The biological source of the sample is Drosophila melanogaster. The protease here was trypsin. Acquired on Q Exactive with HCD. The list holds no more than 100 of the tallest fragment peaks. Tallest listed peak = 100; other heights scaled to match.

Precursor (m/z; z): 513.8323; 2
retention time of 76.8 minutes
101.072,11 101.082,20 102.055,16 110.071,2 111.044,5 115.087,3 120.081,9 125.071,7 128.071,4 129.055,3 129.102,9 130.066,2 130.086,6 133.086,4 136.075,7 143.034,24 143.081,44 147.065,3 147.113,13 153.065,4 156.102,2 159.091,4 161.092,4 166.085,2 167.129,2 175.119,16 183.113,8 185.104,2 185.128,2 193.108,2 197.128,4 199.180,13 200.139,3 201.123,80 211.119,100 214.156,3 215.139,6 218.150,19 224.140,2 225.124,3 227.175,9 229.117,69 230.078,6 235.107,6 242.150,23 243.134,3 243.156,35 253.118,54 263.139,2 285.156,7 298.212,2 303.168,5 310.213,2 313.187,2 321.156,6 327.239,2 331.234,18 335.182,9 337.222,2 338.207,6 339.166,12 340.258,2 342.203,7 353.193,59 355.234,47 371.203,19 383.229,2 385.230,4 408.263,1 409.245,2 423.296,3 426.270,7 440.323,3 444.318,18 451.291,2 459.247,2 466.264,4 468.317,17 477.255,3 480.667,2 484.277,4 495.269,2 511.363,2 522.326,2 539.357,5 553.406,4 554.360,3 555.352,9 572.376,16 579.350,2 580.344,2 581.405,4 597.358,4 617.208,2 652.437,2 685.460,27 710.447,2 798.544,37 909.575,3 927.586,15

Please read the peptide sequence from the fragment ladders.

Precursor m/z 513.8323, charge 2+, neutral mass 1025.650 Da.

Take water plus a proton (19.018) as the start and read the y series from the C-terminus:
y1 147.113: +128.095 = K
y2 218.150: +71.037 = A
y3 331.234: +113.084 = L/I
y4 444.318: +113.084 = L/I
y5 572.376: +128.058 = Q
y6 685.460: +113.084 = L/I
y7 798.544: +113.084 = L/I
y8 927.586: +129.042 = E
Spacing between the final y ion and MH+: 99.07 = V

b ladder from the N-terminus, baseline proton = 1.007:
b2 229.117: +228.110 = possibly D + L/I, or E + V, or M + P (order not shown)
b3 342.203: +113.086 = L/I

The matched sequence, VELLQLLAK, has a theoretical mass of 1025.648 Da. Telling L from I takes more than these masses.

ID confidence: 0.99
Ion assignments: 147.11 = y1 | 218.15 = y2 | 331.23 = y3 | 444.32 = y4 | 572.38 = y5 | 685.46 = y6 | 798.54 = y7 | 927.59 = y8 | 229.12 = b2 | 342.20 = b3 | 129.10 = y1-H2O | 130.09 = y1-NH3 | 200.14 = y2-H2O | 555.35 = y5-NH3 | 909.58 = y8-H2O | 201.12 = a2 | 298.21 = LLA internal | 355.23 = LLQ internal | 426.27 = QLLA internal | 468.32 = LLQL internal | 484.28 = ELLQ internal | 101.07 = Q immonium | 102.06 = E immonium